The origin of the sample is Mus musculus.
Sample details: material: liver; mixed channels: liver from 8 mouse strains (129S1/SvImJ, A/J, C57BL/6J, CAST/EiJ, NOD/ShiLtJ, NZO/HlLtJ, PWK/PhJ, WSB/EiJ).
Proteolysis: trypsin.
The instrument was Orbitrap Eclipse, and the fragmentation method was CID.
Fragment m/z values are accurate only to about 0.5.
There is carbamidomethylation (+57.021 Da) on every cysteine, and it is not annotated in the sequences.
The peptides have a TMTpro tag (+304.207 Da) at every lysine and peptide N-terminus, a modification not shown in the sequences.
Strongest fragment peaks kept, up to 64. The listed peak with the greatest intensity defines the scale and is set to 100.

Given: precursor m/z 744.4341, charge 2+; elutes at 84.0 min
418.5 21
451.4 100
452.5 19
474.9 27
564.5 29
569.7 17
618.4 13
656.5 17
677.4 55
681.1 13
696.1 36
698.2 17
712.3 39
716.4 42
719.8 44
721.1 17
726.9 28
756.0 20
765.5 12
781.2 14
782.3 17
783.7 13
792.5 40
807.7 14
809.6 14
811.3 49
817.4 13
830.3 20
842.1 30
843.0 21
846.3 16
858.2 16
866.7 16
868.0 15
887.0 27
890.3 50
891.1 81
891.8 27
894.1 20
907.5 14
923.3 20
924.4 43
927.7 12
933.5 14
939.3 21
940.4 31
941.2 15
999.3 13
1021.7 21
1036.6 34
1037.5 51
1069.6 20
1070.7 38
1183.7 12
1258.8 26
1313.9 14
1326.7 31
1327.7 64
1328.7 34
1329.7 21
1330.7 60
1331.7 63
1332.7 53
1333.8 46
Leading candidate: FEDDLIK 0.99
PTMs: only the fixed ones; Molecular formula: C56[13C]14H112N10[15N]4O20; Source protein: Kynurenine/alpha-aminoadipate aminotransferase, mitochondrial (Aadat, Q9WVM8); Organism: Mus musculus; Residues whose order the peaks leave open: none
Explained peaks:
y1 451.4
y2 564.5
y3 677.4
y4 792.5
y5 907.5
y6 1036.6
b3 696.1
b4 811.3
b5 924.4
b6 1037.5
y1 M+1 452.5